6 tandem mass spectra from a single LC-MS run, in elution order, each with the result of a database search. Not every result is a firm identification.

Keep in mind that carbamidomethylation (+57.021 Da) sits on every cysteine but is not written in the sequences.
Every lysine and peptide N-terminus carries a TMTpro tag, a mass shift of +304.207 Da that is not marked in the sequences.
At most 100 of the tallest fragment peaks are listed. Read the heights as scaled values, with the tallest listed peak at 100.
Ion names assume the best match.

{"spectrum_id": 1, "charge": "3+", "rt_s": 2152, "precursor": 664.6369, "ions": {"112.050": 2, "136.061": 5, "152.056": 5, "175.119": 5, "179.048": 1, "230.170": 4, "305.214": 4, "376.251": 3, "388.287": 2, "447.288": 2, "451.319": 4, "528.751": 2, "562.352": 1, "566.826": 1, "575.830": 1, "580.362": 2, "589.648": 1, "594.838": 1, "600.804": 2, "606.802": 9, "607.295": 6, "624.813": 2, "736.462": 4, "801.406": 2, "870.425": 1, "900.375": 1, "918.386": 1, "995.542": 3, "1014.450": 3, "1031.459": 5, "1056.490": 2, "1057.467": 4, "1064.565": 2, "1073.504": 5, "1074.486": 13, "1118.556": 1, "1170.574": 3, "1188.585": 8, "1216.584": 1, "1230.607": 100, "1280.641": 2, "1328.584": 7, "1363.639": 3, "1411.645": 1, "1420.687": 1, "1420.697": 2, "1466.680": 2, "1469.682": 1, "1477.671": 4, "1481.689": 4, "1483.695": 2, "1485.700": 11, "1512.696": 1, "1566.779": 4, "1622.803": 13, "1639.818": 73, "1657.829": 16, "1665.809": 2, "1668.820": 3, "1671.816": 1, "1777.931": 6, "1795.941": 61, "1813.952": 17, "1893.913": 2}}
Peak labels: y1 +K = 451.32, y2 +E = 580.36, y3 +R = 736.46, y6 +SGD = 995.54, b1 +A = 376.25, b2 +A = 447.29, y2-H2O = 562.35, y7-H3PO4 = 1064.57, y9-H3PO4 = 1280.64, tag ion = 305.21
Peptide call: AAS(+79.97)SES(+79.97)SGDREK - possible; AAS(+79.97)S(+79.97)ESSGDREK - unlikely; AASS(+79.97)ES(+79.97)SGDREK - unlikely

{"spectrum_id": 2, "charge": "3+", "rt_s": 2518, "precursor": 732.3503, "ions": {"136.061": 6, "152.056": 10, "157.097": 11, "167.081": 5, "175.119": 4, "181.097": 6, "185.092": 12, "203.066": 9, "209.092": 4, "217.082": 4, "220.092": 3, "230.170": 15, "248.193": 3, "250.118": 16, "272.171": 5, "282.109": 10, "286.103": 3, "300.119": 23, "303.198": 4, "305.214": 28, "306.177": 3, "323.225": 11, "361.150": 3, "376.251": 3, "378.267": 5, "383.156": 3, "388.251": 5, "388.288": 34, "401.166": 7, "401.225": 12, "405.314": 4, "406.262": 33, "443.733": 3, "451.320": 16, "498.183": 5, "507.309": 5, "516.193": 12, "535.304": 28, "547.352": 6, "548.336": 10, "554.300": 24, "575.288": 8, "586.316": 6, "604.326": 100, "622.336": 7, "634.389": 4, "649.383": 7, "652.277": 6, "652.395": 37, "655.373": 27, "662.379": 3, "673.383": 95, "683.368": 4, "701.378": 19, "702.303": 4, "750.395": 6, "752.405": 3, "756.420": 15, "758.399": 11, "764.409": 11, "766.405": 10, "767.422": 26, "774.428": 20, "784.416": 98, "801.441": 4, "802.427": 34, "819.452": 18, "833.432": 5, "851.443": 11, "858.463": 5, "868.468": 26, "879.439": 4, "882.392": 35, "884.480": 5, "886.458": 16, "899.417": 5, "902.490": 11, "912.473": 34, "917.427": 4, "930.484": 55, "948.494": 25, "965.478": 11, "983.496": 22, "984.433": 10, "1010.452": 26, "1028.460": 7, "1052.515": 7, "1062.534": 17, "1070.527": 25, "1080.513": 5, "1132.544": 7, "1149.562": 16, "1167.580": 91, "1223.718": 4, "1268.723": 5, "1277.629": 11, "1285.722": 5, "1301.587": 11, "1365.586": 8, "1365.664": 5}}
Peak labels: y2 +NS = 220.09, y3 +K = 652.40, y4 +D = 767.42, y5 +T = 868.47, y6 +D = 983.50, y7 +S = 1070.53, y8 +P = 1167.58, b1 +T = 406.26, b2 +E = 535.30, b3 +S(+79.97) = 702.30, b6 +PTQ = 1028.46, y2-NH3 = 203.07, y3-H2O = 634.39, y4-NH3 = 750.40, y5-NH3 = 851.44, y6-H2O = 965.48, y7-H2O = 1052.52, y8-H2O = 1149.56, y8-H2O²⁺ = 575.29, y9-H2O = 1277.63, b3-H3PO4 = 604.33, b4-H3PO4 = 701.38, b5-H3PO4 = 802.43, b5-H2O = 882.39, b6-H3PO4 = 930.48, b6-H2O = 1010.45, a1 = 378.27, a2 = 507.31, internal-PS-CO = 157.10, internal-PS-H2O = 167.08, internal-PS = 185.09, internal-DT = 217.08, internal-PSD-H2O = 282.11, internal-PSD = 300.12, internal-PSDT = 401.17, internal-PSDTD = 516.19, internal-KN = 547.35, internal-DK = 548.34, internal-TDK = 649.38, internal-DKN = 662.38, internal-DTDK = 764.41, internal-PSDTDK = 948.49, tag ion = 305.21
Peptide call: TES(+79.97)PTQPSDTDKNS - confident
Bond coverage: 10 of 13

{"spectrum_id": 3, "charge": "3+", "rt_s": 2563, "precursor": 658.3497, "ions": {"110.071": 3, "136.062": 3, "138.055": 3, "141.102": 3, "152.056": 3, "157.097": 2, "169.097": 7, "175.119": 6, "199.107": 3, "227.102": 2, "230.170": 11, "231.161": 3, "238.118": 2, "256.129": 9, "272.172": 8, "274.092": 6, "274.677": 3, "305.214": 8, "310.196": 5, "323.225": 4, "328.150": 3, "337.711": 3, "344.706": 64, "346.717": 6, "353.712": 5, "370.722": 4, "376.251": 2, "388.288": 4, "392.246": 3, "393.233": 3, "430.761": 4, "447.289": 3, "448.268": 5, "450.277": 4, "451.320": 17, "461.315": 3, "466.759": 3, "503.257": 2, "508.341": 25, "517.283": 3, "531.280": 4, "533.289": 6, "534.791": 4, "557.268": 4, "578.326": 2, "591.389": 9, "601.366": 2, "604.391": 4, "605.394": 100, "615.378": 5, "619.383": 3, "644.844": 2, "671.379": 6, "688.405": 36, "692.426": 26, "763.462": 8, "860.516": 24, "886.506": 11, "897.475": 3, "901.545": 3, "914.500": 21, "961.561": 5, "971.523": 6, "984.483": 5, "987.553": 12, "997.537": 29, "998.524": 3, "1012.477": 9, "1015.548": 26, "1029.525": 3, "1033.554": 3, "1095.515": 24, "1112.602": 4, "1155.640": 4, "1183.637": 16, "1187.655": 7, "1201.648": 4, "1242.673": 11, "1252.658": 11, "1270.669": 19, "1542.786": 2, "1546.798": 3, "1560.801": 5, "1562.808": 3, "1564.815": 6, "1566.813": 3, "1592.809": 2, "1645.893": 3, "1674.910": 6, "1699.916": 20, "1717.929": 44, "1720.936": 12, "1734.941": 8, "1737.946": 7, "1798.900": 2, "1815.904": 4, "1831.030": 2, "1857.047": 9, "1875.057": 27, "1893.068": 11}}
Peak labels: y1 +K = 451.32, y2 +G = 508.34, y3 +P = 605.39, y4 +S = 692.43, y4²⁺ = 346.72, y5 +A = 763.46, y6 +P = 860.52, y6²⁺ = 430.76, y7 +T = 961.56, y9 +PE = 1187.66, b1 +R = 461.32, b1²⁺ = 231.16, b2²⁺ +S = 274.68, b3 +A = 619.38, b3²⁺ = 310.20, b6 +S(+79.97)PE = 1012.48, b7²⁺ +T = 557.27, y4-H2O²⁺ = 337.71, b4-H3PO4 = 688.41, b4-H3PO4²⁺ = 344.71, b5-H3PO4²⁺ = 393.23, b6-H3PO4 = 914.50, b7-H3PO4 = 1015.55, b7-H2O = 1095.52, b8-H3PO4 = 1112.60, b9-H3PO4 = 1183.64, b10-H3PO4 = 1270.67, a3 = 591.39, a6 = 984.48, internal-PA-CO = 141.10, internal-PA = 169.10, internal-TP = 199.11, internal-PE = 227.10, internal-PAS-H2O = 238.12, internal-PAS = 256.13, internal-PET = 328.15, tag ion = 305.21
Peptide call: RSAS(+79.97)PETPASPGK - confident
Bond coverage: 11 of 12

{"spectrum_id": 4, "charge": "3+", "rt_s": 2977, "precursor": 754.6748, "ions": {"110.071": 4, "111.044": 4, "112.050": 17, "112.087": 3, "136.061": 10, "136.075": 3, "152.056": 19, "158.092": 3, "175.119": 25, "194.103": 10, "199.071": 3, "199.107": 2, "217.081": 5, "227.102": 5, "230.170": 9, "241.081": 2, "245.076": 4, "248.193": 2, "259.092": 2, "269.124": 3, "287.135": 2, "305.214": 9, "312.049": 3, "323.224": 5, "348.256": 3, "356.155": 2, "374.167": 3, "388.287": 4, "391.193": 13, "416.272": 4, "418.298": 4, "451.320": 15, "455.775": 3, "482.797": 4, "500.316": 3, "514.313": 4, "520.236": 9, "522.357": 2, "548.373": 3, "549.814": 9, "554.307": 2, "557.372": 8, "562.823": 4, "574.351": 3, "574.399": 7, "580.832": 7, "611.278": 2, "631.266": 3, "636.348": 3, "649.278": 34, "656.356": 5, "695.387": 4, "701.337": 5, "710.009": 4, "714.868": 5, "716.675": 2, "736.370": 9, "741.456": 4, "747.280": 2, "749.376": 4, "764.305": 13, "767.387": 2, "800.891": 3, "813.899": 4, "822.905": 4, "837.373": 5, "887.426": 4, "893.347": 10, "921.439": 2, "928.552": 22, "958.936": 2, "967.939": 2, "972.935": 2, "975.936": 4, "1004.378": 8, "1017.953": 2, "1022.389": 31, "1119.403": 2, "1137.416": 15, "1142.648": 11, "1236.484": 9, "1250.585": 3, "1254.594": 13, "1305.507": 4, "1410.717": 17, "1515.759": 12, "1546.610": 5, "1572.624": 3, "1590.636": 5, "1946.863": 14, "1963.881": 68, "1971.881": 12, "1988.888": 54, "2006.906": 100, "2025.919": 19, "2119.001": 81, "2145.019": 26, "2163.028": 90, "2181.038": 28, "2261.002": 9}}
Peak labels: y1 +R = 175.12, y3 +SE = 391.19, y4 +E = 520.24, y5 +E = 649.28, y6 +D = 764.31, y7 +E = 893.35, y8 +E = 1022.39, y9 +D = 1137.42, y10 +V = 1236.48, b1 +L = 418.30, b2 +R = 574.40, y1-NH3 = 158.09, y2-NH3 = 287.14, y3-NH3 = 374.17, y5-H2O = 631.27, y6-NH3 = 747.28, y8-H2O = 1004.38, y9-H2O = 1119.40, y11-H3PO4 = 1305.51, y14-H3PO4 = 1590.64, b2-NH3 = 557.37, b4-NH3 = 741.46, b6-H3PO4 = 928.55, b7-H3PO4²⁺ = 514.31, b8-H3PO4 = 1142.65, b9-H3PO4²⁺ = 636.35, b11-H3PO4 = 1515.76, b12-H3PO4²⁺ = 822.91, b13-H3PO4²⁺ = 887.43, immonium R-NH3 = 112.09, tag ion = 305.21
Peptide call: LRPSTS(+79.97)VDEEDEESER - probable; LRPST(+79.97)SVDEEDEESER - unlikely
Bond coverage: 11 of 15

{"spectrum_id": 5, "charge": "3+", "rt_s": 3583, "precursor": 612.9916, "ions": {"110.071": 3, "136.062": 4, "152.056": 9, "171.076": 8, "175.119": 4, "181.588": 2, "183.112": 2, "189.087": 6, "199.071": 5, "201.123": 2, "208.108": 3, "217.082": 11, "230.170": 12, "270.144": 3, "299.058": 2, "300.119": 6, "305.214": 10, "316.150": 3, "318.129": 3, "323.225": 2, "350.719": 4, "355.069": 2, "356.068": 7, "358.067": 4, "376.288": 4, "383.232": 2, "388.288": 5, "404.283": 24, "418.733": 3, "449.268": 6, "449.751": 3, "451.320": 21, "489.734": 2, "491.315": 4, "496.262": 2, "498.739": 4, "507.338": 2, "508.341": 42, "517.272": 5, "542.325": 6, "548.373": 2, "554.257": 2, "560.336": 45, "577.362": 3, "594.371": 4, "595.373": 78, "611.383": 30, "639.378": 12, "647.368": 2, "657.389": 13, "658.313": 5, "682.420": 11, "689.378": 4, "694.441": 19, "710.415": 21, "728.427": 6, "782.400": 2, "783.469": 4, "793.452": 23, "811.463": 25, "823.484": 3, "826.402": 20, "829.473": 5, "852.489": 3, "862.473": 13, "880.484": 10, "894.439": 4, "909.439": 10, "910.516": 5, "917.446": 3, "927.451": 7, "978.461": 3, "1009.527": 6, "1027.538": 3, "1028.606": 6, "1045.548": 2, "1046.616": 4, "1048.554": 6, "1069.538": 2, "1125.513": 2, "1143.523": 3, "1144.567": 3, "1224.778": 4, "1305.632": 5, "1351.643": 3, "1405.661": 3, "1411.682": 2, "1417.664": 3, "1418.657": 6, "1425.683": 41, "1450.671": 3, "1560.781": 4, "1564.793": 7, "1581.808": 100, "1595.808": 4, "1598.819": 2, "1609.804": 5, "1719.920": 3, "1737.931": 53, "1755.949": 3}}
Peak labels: y1 +K = 451.32, y2 +G = 508.34, y3 +S = 595.37, y4 +V = 694.44, y5 +E = 823.48, y6 +S = 910.52, b1 +V = 404.28, b2 +S = 491.32, b3 +S(+79.97) = 658.31, b5 +PA = 826.40, b6 +T = 927.45, b8 +SE = 1143.52, y3-H2O = 577.36, b3-H3PO4 = 560.34, b4-H3PO4 = 657.39, b5-H3PO4 = 728.43, b6-H3PO4 = 829.47, b6-H2O = 909.44, b8-H3PO4 = 1045.55, b8-H2O = 1125.51, a1 = 376.29, internal-PAT = 270.14, internal-TSE-H2O = 300.12, internal-SEV = 316.15, internal-TSE = 318.13, tag ion = 305.21
Peptide call: VSS(+79.97)PATSEVSGK - probable
Bond coverage: 10 of 11; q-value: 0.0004

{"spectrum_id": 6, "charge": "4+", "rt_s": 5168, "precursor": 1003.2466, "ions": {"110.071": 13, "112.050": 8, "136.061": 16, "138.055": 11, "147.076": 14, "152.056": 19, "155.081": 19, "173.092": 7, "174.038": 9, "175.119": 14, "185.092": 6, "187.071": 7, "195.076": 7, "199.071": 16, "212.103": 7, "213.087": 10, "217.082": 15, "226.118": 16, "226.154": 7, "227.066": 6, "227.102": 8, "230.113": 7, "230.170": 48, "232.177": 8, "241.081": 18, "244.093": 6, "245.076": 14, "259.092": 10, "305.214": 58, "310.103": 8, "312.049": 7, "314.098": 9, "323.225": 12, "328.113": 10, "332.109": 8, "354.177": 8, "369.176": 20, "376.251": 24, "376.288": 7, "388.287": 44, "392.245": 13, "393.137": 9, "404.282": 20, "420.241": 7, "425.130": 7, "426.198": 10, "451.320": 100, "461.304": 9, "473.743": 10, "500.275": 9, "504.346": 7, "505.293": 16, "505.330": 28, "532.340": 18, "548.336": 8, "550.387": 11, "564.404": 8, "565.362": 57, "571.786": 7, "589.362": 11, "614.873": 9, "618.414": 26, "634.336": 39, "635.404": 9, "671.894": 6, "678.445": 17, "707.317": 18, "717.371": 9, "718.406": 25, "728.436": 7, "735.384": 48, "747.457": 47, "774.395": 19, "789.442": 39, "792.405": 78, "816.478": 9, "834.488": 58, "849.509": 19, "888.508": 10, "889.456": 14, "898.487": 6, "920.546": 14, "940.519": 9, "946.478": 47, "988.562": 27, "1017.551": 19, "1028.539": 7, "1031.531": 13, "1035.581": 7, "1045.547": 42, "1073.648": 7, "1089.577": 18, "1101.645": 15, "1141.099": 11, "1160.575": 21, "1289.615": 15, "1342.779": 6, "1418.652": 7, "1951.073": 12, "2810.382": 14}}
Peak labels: y1 +K = 451.32, y2 +N = 565.36, y3 +L = 678.45, y5 +GN = 849.51, y6 +A = 920.55, y7 +D = 1035.58, b1 +A = 376.25, b2 +E = 505.29, b3 +E = 634.34, b4 +T = 735.38, b5 +G = 792.41, b6 +P = 889.46, b7 +G = 946.48, b8 +V = 1045.55, b9 +D = 1160.58, b10 +E = 1289.62, b11 +E = 1418.65, y2-NH3 = 548.34, y12-H3PO4²⁺ = 940.52, y13-H3PO4 = 1951.07, b4-H2O = 717.37, b5-H2O = 774.40, a8 = 1017.55, internal-GPG = 212.10, internal-DAG = 244.09, internal-EDS-H2O = 314.10, internal-EDS = 332.11, internal-PGVD = 369.18, tag ion = 305.21
Peptide call: AEETGPGVDEEDSELVAKDDS(+79.97)LDAGNLNK - probable
Bond coverage: 17 of 28

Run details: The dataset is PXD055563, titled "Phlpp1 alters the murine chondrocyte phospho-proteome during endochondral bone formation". Sampled organism(s): Mus musculus. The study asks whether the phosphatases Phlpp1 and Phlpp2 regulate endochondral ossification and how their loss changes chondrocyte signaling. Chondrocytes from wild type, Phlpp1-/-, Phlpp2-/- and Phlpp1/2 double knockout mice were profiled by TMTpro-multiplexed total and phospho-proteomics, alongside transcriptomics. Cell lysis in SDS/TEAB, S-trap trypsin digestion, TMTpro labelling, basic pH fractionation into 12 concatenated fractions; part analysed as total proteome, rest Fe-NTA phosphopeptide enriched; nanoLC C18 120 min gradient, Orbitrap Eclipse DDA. Experimental condition: material: chondrocytes; extract: phosphopeptide enriched (Fe-NTA); fraction: 07. The sample was digested using trypsin.